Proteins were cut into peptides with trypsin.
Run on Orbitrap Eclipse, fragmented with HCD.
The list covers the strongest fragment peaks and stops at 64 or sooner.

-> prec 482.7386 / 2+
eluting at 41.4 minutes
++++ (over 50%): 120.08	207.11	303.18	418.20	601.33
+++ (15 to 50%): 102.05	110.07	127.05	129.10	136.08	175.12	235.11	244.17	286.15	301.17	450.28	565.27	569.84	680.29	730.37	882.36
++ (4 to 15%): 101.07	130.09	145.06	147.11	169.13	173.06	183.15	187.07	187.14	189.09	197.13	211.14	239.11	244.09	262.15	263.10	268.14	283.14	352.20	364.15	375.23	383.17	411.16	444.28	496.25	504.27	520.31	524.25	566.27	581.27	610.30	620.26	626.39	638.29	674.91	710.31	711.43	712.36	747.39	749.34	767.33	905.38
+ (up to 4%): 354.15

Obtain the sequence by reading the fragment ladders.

The 2+ precursor at m/z 482.7386 corresponds to a neutral mass of 963.463 Da.

Here is the y series, read from the C-terminus and starting from water plus a proton (19.018):
y1 175.12: +156.10 = R
y2 262.15: +87.03 = S
y3 375.23: +113.08 = L/I
y4 504.27: +129.04 = E
y5 601.33: +97.06 = P
y6 730.37: +129.04 = E
Between the last y ion and the whole peptide (MH+): 234.10 = possibly A + Y, or F + S, or H + P (order not shown)

Here is the b series, read from the N-terminus and starting from a proton (1.007):
b2 235.11: +234.10 = possibly A + Y, or F + S, or H + P (order not shown)
b3 364.15: +129.04 = E

From these steps alone: {234.10}EPELSR. Any L could be I.

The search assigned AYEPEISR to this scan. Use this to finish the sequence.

234.10 Da is AY, whose residues add up to 234.100.
Calculated mass 963.466 Da; observed 963.463 Da.

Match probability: 99%
Peak identities: imm E (102.05) | imm Y (136.08) | y(1)+ (175.12) | a(2)+ (207.11) | b(2)+ (235.11) | y(2)+ (262.15) | y(5)++ (301.17) | b(3)+ (364.15) | y(3)+ (375.23) | y(4)+ (504.27) | y(5)+ (601.33) | y(6)-H2O+ (712.36) | y(6)+ (730.37)